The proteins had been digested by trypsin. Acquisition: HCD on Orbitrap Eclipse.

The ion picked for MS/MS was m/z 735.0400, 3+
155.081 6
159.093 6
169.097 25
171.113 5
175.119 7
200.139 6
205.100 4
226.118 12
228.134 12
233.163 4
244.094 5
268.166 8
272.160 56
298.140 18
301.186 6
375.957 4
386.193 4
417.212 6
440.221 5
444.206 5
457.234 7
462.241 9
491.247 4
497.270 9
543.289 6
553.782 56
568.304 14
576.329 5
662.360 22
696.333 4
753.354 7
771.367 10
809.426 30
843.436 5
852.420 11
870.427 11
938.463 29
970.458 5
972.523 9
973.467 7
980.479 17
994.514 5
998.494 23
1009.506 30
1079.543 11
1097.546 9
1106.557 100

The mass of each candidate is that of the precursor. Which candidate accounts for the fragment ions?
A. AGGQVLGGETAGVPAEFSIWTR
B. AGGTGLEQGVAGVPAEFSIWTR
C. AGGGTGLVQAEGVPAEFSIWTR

Option B: AGGTGLEQGVAGVPAEFSIWTR. Matched ions (b and y): 11 for A, 13 for B and 10 for C.

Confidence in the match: 0.99
Peak identities: 1106.557 [y9+]; 553.782 [y9++]; 272.160 [internal-TGL]; 809.426 [y6+]; 1009.506 [y8+]; 938.463 [y7+]; 169.097 [internal-PA]; 998.494 [b12+]; 662.360 [y5+]; 298.140 [internal-PAE]; 980.479 [b12-H2O+]; 228.134 [internal-GVA]; 870.427 [b10+]; 852.420 [b10-H2O+]; 1079.543 [b13-H2O+]; 771.367 [b9+]; 462.241 [y3+]; 1097.546 [b13+]; 268.166 [internal-VPA]; 175.119 [y1+]; 753.354 [b9-H2O+]; 457.234 [b6+]; 159.093 [imm(W)]; 171.113 [internal-GL]; 696.333 [b8-H2O+]